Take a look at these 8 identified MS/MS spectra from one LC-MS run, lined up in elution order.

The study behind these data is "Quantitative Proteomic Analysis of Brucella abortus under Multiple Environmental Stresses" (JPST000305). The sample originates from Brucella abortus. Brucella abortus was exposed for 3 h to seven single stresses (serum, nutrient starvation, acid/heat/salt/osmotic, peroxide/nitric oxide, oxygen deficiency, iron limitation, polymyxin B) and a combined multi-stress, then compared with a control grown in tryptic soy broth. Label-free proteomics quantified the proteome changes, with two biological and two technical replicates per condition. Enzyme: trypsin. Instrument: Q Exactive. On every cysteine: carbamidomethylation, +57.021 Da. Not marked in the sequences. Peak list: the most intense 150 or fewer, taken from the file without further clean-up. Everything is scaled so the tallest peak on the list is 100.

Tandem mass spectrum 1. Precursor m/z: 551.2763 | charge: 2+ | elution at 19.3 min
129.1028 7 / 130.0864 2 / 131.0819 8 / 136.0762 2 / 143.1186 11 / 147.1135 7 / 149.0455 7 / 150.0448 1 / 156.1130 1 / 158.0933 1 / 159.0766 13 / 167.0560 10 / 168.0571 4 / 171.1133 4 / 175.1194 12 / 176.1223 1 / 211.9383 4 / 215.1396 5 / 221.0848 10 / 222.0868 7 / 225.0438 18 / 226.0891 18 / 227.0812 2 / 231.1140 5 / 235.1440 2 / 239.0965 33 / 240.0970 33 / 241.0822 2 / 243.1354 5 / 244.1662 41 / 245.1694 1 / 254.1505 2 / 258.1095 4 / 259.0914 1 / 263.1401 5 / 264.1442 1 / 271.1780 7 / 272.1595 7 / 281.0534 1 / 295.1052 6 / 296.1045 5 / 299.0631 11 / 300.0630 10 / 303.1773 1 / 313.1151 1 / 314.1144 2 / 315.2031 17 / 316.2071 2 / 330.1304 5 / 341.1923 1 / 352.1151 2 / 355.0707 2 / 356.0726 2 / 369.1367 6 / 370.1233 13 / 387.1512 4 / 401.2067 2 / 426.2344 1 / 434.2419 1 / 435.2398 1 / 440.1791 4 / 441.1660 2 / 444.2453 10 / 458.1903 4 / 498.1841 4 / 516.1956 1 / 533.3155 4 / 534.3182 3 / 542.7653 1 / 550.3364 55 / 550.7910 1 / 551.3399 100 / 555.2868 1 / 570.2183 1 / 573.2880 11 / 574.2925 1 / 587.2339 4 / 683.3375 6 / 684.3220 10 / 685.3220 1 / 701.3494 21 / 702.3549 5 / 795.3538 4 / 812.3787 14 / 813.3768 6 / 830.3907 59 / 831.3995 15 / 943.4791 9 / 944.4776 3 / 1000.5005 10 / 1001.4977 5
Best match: TGIEQEEAPK - firm
Modified residues: none
Monoisotopic mass: 1100.5350 Da
Backbone bonds with an ion: 9 of 9
Assigned peaks: 830.3907 = y7; 244.1662 = y2; 240.0970 = int(EQ-H2O); 701.3494 = y6; 315.2031 = y3; 831.3995 = y7 iso1; 812.3787 = y7-H2O; 159.0766 = b2; 573.2880 = y5; 143.1186 = int(GI-CO); 684.3220 = y6-NH3; 444.2453 = y4; 1000.5005 = y9; 943.4791 = y8; 131.0819 = a2; 129.1028 = y1-H2O; 147.1135 = y1; 272.1595 = b3; 813.3768 = y7-H2O iso1; 683.3375 = y6-H2O; 215.1396 = int(IE-CO); 243.1354 = int(IE); 330.1304 = int(EEA); 702.3549 = y6 iso1; 1001.4977 = y9 iso1; 258.1095 = int(EQ); 387.1512 = int(EQE); 458.1903 = int(QEEA); 171.1133 = int(GI); 944.4776 = y8 iso1; 130.0864 = y1-NH3; 401.2067 = b4; 254.1505 = b3-H2O; 241.0822 = int(EE-H2O); 316.2071 = y3 iso1; 574.2925 = y5 iso1; 516.1956 = int(EQEE); 426.2344 = y4-H2O; 685.3220 = y6-NH3 iso1; 259.0914 = int(EE); 555.2868 = y5-H2O; 542.7653 = precursor-NH3 2+; 245.1694 = y2 iso1

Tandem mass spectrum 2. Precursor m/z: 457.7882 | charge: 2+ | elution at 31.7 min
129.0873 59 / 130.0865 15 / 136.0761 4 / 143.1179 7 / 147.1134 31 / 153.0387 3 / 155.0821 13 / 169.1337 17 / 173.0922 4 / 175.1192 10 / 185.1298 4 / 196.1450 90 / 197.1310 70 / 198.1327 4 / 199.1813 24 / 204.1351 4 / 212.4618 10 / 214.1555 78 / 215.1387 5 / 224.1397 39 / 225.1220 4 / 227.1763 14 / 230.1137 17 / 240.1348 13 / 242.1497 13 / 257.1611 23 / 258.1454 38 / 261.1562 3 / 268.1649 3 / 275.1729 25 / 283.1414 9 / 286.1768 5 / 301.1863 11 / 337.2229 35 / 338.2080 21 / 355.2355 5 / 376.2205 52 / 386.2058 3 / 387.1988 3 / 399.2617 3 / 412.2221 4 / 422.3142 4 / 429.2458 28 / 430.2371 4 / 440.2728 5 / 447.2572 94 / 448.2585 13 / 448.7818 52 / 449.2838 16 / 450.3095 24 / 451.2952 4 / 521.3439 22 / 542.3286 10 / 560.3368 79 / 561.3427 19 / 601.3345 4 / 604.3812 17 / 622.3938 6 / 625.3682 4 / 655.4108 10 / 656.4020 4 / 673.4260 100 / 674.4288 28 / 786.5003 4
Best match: QILLATQK - firm
Modified residues: none
Monoisotopic mass: 913.5597 Da
Backbone bonds with an ion: 6 of 7
Assigned peaks: 673.4260 = y6; 447.2572 = y4; 560.3368 = y5; 214.1555 = a2; 376.2205 = y3; 448.7818 = precursor-H2O 2+; 224.1397 = b2-H2O; 258.1454 = y2-NH3; 337.2229 = b3-H2O; 147.1134 = y1; 429.2458 = y4-H2O; 674.4288 = y6 iso1; 275.1729 = y2; 450.3095 = b4-H2O; 199.1813 = int(IL-CO); 257.1611 = y2-H2O; 521.3439 = b5-H2O; 338.2080 = b3-NH3; 561.3427 = y5 iso1; 230.1137 = int(TQ); 449.2838 = precursor-H2O 2+ iso1; 130.0865 = y1-NH3; 227.1763 = int(IL); 242.1497 = b2; 155.0821 = int(AT-H2O); 448.2585 = y4 iso1; 655.4108 = y6-H2O; 542.3286 = y5-H2O; 622.3938 = b6-H2O; 286.1768 = int(LAT); 355.2355 = b3; 185.1298 = int(LA); 451.2952 = b4-NH3; 656.4020 = y6-NH3; 225.1220 = b2-NH3; 173.0922 = int(AT); 399.2617 = int(LLAT); 268.1649 = int(LAT-H2O)

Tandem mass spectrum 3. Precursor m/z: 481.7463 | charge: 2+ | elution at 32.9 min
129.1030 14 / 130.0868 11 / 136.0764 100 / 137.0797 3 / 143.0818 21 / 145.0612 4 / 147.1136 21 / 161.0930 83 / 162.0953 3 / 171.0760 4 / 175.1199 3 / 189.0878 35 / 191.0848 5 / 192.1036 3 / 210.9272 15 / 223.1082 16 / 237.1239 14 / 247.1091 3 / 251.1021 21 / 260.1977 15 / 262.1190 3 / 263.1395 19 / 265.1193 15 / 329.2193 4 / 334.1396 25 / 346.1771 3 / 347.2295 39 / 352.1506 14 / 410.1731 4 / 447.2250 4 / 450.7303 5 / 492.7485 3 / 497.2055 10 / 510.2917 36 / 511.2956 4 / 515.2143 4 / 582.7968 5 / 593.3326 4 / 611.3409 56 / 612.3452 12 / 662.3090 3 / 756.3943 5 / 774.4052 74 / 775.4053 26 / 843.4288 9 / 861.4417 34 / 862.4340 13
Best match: TSYTYSLK - firm
Modified residues: none
Monoisotopic mass: 961.4757 Da
Backbone bonds with an ion: 7 of 7
Assigned peaks: 136.0764 = Imm-Y; 161.0930 = a2; 774.4052 = y6; 611.3409 = y5; 347.2295 = y3; 510.2917 = y4; 189.0878 = b2; 861.4417 = y7; 775.4053 = y6 iso1; 334.1396 = b3-H2O; 251.1021 = int(SY); 147.1136 = y1; 223.1082 = int(SY-CO); 265.1193 = int(YT); 260.1977 = y2; 352.1506 = b3; 237.1239 = int(YT-CO); 129.1030 = y1-H2O; 612.3452 = y5 iso1; 130.0868 = y1-NH3; 843.4288 = y7-H2O; 756.3943 = y6-H2O; 171.0760 = b2-H2O; 593.3326 = y5-H2O; 515.2143 = int(SYTY); 329.2193 = y3-H2O; 511.2956 = y4 iso1; 137.0797 = Imm-Y iso1; 162.0953 = a2 iso1; 247.1091 = int(YT-H2O)

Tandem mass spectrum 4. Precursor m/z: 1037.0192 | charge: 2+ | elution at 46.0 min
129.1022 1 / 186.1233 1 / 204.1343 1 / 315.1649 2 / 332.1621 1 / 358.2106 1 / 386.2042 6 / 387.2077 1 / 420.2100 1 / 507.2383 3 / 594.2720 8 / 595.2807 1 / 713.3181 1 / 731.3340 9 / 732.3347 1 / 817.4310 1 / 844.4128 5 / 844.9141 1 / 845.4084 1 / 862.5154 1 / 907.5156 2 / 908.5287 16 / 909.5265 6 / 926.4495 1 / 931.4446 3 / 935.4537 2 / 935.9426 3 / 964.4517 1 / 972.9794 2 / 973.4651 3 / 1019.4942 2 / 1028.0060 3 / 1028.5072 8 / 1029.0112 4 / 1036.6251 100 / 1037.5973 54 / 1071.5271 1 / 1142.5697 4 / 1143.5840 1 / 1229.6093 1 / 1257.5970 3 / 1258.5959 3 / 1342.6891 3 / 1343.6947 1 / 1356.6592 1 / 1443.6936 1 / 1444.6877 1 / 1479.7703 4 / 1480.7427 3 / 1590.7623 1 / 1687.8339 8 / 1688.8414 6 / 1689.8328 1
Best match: KGEAPFSVDANLLHSSSEGK - firm
Modified residues: none
Monoisotopic mass: 2072.0174 Da
Backbone bonds with an ion: 16 of 19
Assigned peaks: 731.3340 = y7; 1687.8339 = y16; 1028.5072 = precursor-NH3 2+; 594.2720 = y6; 386.2042 = b4; 1688.8414 = y16 iso1; 844.4128 = y8; 1029.0112 = precursor-NH3 2+ iso1; 1479.7703 = b14; 1142.5697 = y11; 931.4446 = b9; 1028.0060 = precursor-H2O 2+; 1342.6891 = b13; 1257.5970 = y12; 507.2383 = y5; 1258.5959 = y12 iso1; 935.9426 = y18-NH3 2+; 315.1649 = b3; 972.9794 = y19 2+; 935.4537 = b18 2+; 1343.6947 = b13 iso1; 1443.6936 = y14; 204.1343 = y2; 1071.5271 = y10; 1229.6093 = b12; 1689.8328 = y16 iso2; 732.3347 = y7 iso1; 1356.6592 = y13; 420.2100 = y4; 713.3181 = y7-H2O; 1444.6877 = y14 iso1; 1590.7623 = y15; 964.4517 = y19-NH3 2+; 926.4495 = b18-H2O 2+; 186.1233 = b2; 595.2807 = y6 iso1; 129.1022 = y1-H2O; 387.2077 = b4 iso1; 332.1621 = int(PFS)

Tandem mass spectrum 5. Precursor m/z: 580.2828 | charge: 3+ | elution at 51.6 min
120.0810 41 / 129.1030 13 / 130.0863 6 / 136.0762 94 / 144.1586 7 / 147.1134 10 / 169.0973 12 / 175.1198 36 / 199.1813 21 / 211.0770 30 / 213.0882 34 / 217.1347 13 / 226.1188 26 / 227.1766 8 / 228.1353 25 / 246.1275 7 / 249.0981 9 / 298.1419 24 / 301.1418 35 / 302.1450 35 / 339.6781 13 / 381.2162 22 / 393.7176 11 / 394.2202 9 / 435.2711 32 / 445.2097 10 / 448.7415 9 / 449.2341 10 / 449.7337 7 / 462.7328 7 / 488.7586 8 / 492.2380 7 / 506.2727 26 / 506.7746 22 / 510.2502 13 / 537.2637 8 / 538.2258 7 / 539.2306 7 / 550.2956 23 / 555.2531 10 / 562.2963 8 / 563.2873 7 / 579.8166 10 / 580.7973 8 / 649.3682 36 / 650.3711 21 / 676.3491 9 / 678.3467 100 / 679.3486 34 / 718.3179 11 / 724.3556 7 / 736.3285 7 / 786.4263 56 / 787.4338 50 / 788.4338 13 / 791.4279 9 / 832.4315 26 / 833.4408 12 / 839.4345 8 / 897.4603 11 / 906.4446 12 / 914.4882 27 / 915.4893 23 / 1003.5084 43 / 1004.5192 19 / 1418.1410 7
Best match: VGTGGSNYPDLPAEFSK - good
Modified residues: none
Monoisotopic mass: 1737.8210 Da
Backbone bonds with an ion: 7 of 16
Assigned peaks: 678.3467 = y6; 136.0762 = Imm-Y; 1003.5084 = y9; 120.0810 = Imm-F; 679.3486 = y6 iso1; 298.1419 = int(PAE); 381.2162 = y3; 1004.5192 = y9 iso1; 510.2502 = y4; 129.1030 = a2; 339.6781 = y6 2+; 906.4446 = y8; 718.3179 = b8-H2O; 147.1134 = y1; 555.2531 = b7-H2O; 445.2097 = int(PAEF); 791.4279 = y7; 492.2380 = y4-H2O; 736.3285 = b8; 563.2873 = y5-H2O; 130.0863 = y1-NH3

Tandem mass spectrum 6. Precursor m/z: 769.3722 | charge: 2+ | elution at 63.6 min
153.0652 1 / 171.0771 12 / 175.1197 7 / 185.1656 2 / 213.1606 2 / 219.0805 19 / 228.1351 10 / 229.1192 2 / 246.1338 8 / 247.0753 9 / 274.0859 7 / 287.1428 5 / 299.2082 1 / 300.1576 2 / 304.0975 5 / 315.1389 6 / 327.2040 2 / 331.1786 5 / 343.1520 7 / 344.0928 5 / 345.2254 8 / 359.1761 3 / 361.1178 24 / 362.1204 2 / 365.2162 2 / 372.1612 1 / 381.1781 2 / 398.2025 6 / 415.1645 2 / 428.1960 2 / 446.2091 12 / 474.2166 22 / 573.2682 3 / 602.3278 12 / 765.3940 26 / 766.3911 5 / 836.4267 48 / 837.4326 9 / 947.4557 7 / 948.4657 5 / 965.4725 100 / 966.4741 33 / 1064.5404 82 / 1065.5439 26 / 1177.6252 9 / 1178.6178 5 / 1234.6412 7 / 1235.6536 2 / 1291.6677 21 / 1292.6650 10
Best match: DMGGLVEAYQEVAR - firm
Modified residues: none
Monoisotopic mass: 1536.7242 Da
Backbone bonds with an ion: 10 of 13
Assigned peaks: 965.4725 = y8; 1064.5404 = y9; 836.4267 = y7; 966.4741 = y8 iso1; 765.3940 = y6; 1065.5439 = y9 iso1; 361.1178 = b4; 1291.6677 = y12; 219.0805 = a2; 602.3278 = y5; 1292.6650 = y12 iso1; 228.1351 = int(GGL); 1177.6252 = y10; 247.0753 = b2; 837.4326 = y7 iso1; 345.2254 = y3; 947.4557 = y8-H2O; 175.1197 = y1; 1234.6412 = y11; 304.0975 = b3; 948.4657 = y8-H2O iso1; 766.3911 = y6 iso1; 573.2682 = b6; 359.1761 = int(MGGL); 362.1204 = b4 iso1; 229.1192 = int(VE); 213.1606 = int(LV); 1235.6536 = y11 iso1; 327.2040 = int(GGLV); 300.1576 = int(VEA); 185.1656 = int(LV-CO)

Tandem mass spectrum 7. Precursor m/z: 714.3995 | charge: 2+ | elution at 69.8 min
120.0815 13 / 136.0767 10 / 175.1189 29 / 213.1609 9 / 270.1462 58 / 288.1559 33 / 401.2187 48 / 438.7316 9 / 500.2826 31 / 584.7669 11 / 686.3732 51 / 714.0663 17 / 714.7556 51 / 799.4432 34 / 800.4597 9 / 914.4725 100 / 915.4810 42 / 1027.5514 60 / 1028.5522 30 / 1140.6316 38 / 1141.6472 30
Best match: STVLIDIWVPER - firm
Modified residues: none
Monoisotopic mass: 1426.7820 Da
Backbone bonds with an ion: 8 of 11
Assigned peaks: 914.4725 = y7; 1027.5514 = y8; 270.1462 = b3-H2O; 686.3732 = y5; 401.2187 = y3; 915.4810 = y7 iso1; 1140.6316 = y9; 799.4432 = y6; 288.1559 = b3; 500.2826 = y4; 1028.5522 = y8 iso1; 175.1189 = y1; 213.1609 = int(VL)

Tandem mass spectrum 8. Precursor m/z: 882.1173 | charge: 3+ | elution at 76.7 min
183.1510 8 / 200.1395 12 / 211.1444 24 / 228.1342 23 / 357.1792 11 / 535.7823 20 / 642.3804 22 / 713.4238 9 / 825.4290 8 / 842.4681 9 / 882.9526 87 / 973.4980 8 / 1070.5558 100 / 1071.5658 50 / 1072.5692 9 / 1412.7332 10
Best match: NLELTTMSIETPLMPMEAPVLEGK - good
Modified residues: none
Monoisotopic mass: 2643.3209 Da
Backbone bonds with an ion: 7 of 23
Assigned peaks: 1070.5558 = y10; 1071.5658 = y10 iso1; 211.1444 = int(PL); 228.1342 = b2; 642.3804 = y6; 535.7823 = y10 2+; 200.1395 = a2; 357.1792 = b3; 842.4681 = y8; 713.4238 = y7; 1072.5692 = y10 iso2; 973.4980 = y9; 183.1510 = int(PL-CO); 825.4290 = y8-NH3